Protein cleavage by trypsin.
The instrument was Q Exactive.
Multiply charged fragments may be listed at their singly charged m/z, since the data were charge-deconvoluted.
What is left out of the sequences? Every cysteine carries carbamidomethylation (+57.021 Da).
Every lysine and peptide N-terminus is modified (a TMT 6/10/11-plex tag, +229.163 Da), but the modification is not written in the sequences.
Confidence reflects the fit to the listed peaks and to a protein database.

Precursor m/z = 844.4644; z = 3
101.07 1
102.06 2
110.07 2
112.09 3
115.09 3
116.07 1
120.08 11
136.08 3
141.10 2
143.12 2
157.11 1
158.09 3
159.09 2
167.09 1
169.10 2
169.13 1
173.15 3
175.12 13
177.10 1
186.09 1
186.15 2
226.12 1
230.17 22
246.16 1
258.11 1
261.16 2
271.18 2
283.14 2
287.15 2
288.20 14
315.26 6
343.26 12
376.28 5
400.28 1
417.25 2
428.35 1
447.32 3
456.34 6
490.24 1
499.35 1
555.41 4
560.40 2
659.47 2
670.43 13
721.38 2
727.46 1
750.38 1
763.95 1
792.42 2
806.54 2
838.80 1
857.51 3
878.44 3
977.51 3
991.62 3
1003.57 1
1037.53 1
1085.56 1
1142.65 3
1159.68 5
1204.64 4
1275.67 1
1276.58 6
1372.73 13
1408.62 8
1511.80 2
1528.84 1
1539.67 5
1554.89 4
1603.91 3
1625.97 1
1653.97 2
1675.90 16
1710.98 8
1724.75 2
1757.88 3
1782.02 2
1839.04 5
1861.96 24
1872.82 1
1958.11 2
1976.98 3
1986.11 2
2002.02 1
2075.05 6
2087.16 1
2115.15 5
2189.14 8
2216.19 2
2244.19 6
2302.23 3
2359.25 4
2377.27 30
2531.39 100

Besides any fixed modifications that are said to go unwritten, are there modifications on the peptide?
No, nothing to report.

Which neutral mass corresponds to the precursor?
Taking the proton mass 1.00728 off the m/z and then multiplying by 3 gives 2530.371 Da.

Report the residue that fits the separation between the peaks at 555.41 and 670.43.
The residue mass of aspartate (D) is 115.03, which matches the gap of 115.02.

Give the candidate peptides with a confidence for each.
LLVDGEFRPAGGIVGAGFEELR
Conf.: 99%
Runners-up: none found

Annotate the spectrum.
ion	m/z
Imm-E	102.06
Imm-R-NH3	112.09
Imm-F	120.08
internal PA-CO	141.10
y1-H2O+	157.11
y1-NH3+	158.09
internal PA	169.10
y1+	175.12
internal AGG	186.09
internal PAG	226.12
tag ion	230.17
y2-NH3+	271.18
internal PAGG	283.14
y2+	288.20
a1+	315.26
b1+	343.26
y3+	417.25
a2+	428.35
b2+	456.34
internal GEFR	490.24
b3+	555.41
b4+	670.43
b5+	727.46
y6+	750.38
parent-NH3+++	838.80
y8+	878.44
y9+	977.51
b7+	1003.57
b8-NH3+	1142.65
b8+	1159.68
y12+	1204.64
y13+	1275.67
y14+	1372.73
y15-NH3+	1511.80
y15+	1528.84
b13+	1554.89
a14+	1625.97
b14+	1653.97
y16+	1675.90
b15+	1710.98
b16+	1782.02
b17+	1839.04
y18+	1861.96
a18+	1958.11
y19+	1976.98
b18+	1986.11
a19+	2087.16
b19+	2115.15
y21+	2189.14
a20+	2216.19
b20+	2244.19
parent+	2531.39

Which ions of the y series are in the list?
y1, y2, y3, y6, y8, y9, y12, y13, y14, y15, y16, y18, y19 and y21.

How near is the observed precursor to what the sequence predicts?
Since the calculated m/z is 844.4655, the error works out to -1.3 ppm.